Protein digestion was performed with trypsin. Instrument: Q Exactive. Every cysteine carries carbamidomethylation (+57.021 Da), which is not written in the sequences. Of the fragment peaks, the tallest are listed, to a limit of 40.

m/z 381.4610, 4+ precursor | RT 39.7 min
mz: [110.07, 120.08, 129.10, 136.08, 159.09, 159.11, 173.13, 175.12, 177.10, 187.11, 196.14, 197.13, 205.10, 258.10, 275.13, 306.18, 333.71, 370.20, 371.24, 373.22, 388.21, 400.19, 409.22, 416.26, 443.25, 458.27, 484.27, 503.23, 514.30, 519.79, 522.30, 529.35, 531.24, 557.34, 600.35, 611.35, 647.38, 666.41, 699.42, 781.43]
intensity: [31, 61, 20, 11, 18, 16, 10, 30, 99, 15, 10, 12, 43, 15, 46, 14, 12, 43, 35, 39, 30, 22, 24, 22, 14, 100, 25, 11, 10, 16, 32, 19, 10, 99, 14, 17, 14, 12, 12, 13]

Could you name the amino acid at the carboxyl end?
Residue: arginine (R).

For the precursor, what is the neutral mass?
The calculation (m/z − 1.00728) × 4 returns 1521.815 Da.

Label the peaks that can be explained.
275.13 is b2+, 370.20 is b3-H2O+, 110.07 is Imm-H, 388.21 is b3+, 175.12 is y1+, 484.27 is y8++, 416.26 is y3+, 529.35 is y4+, 519.79 is y9++, 781.43 is y6+, 666.41 is y5+, 333.71 is y5++

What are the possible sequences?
{"HHIPASVDHLIQR": 0.99}

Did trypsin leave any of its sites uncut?
No.

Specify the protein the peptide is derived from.
Probable glycine dehydrogenase (decarboxylating) subunit 1 (gcvPA, A0ABX6EI87, Methylocystis rosea), residues 79 to 91.

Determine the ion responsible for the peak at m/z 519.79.
The m/z 519.79 peak is y9++, meaning the last 9 residues (ASVDHLIQR), charge 2+.